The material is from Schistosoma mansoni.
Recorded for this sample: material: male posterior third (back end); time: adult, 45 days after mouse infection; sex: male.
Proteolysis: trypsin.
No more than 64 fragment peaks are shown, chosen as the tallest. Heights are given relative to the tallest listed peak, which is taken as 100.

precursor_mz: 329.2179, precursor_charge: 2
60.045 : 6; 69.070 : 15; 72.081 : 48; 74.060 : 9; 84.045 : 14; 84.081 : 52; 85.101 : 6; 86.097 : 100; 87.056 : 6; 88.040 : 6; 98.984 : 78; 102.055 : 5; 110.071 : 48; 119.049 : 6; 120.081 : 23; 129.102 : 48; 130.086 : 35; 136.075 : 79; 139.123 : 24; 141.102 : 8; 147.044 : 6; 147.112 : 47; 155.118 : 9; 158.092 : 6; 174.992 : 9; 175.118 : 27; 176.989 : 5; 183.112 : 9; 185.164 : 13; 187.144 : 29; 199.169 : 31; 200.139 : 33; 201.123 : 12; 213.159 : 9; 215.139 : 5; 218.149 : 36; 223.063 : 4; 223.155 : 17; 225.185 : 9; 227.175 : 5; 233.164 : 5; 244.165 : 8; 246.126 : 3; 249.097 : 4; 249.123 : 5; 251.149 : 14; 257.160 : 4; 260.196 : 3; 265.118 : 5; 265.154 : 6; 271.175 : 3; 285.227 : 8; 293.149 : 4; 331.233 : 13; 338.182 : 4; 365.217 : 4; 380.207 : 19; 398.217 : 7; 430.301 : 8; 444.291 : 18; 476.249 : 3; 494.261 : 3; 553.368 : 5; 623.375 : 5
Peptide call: VLGAGIK
Match confidence: strong
Mods: none; Chemical formula: C30H56N8O8; Error: -1.3 ppm; Intensity explained: 33%; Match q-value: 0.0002; Neutral mass: 656.421 Da; Order not fixed by the main ion series: V1-L2, G3-G5
Labelled peaks: 147.112 y1 +K; 260.196 y2 +I; 213.159 b2 +VL; 129.102 y1-H2O; 130.086 y1-NH3; 271.175 y6-NH3^2; 185.164 a2; 72.081 immonium V; 84.081 immonium K-NH3; 86.097 immonium L/I